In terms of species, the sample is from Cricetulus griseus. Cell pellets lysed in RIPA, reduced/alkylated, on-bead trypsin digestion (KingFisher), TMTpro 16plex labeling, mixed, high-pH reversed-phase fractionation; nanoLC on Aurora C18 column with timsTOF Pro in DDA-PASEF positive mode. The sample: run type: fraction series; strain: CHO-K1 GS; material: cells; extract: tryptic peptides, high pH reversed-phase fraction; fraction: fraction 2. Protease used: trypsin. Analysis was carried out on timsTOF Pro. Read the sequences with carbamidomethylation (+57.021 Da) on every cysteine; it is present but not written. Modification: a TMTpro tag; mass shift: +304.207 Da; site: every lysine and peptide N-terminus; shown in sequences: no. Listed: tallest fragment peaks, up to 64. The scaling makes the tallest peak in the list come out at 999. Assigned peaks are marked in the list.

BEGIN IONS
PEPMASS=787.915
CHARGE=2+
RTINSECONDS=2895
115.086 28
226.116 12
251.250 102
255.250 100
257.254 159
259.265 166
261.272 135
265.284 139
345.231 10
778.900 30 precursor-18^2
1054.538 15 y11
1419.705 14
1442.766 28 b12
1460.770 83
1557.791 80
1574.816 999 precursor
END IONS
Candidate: SEPQNLGGAAGRN
Reliability: 0.60
Not ruled out: none in contention
Measured neutral mass: 1573.815 Da